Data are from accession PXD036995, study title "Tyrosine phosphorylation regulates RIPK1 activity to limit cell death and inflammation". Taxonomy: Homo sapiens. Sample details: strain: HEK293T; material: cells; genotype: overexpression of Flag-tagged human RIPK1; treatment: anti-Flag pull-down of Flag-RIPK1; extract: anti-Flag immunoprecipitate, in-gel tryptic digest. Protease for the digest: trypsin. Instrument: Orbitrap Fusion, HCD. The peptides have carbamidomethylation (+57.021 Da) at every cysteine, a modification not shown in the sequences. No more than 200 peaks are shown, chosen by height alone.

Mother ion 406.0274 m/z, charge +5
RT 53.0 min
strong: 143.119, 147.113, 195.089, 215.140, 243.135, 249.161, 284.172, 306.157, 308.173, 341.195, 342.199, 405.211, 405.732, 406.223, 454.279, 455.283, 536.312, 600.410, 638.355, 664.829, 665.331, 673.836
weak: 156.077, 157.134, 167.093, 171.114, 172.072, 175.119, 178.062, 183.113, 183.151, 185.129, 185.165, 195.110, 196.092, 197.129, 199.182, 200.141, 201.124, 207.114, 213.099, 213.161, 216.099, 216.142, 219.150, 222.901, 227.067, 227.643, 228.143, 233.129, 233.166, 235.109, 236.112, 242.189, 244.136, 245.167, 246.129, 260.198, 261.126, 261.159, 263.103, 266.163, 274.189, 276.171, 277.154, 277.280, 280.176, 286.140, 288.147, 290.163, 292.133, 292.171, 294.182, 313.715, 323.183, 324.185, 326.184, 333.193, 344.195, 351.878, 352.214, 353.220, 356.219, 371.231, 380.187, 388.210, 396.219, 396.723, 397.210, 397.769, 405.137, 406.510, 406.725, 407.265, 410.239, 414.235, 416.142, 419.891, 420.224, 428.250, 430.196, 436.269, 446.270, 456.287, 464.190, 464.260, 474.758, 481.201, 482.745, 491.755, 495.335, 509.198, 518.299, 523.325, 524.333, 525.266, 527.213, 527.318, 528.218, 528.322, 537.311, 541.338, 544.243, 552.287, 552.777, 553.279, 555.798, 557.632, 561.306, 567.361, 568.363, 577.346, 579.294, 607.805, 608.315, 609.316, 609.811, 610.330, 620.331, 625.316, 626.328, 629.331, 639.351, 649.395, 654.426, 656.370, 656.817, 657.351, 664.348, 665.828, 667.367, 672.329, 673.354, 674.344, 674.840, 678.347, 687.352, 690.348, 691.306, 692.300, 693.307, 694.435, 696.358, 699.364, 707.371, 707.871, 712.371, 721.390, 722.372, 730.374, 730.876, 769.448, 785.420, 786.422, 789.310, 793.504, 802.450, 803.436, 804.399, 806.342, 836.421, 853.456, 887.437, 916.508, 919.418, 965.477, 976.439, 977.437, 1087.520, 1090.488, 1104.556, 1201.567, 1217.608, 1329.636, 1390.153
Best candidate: IELKGIDFKEDGNILGHK - very high
PTMs: none
Formula: C91H148N24O28
Monoisotopic mass: 2025.0895 Da
Mass error: +5.5 ppm
Intensity explained: 39%
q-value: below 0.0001
Source protein: Green fluorescent protein (GFP, P42212)
Residues: 123-140
Protein's organism: Aequorea victoria
Observed mass: 2025.101 Da
Order not fixed by the main ion series: K4-G5, D11-G12
Interpreted peaks: y(1) (147.113), a(2) (215.140), a(2) isotope (216.142), y(4)^2+ (227.643), y(4)^2+ isotope (228.143), b(2) (243.135), b(2) isotope (244.136), y(2)-18 (266.163), y(2) (284.172), int(GID) (286.140), int(LGH) (308.173), y(3)-18 (323.183), y(3)-18 isotope (324.185), y(3) (341.195), y(3) isotope (342.199), int(ELK-18) (353.220), b(3) (356.219), int(ELK) (371.231), int(FKE) (405.211), int(KGID) (414.235), int(EDGN) (416.142), y(11)^3+ (419.891), y(11)^3+ isotope (420.224), int(ELKG) (428.250), int(KEDG) (430.196), y(4)-18 (436.269), y(4) (454.279), y(4) isotope (455.283), y(4) 2nd isotope (456.287), y(9)-18^2+ (482.745), y(9)^2+ (491.755), b(5)-18 (523.325), b(5)-18 isotope (524.333), b(5) (541.338), y(10)^2+ (555.798), y(15)^3+ (557.632), y(5) (567.361), y(5) isotope (568.363), y(11)-18^2+ (620.331), y(11)^2+ (629.331), y(17)^3+ (638.355), b(6) (654.426), b(12)-18^2+ (664.348), b(12)^2+ (673.354), y(12)-17^2+ (678.347), y(7)-17 (721.390), b(13)^2+ (730.374), b(13)^2+ isotope (730.876), b(7) (769.448), y(8)-17 (836.421), y(8) (853.456), b(8) (916.508), y(9)-17 (965.477)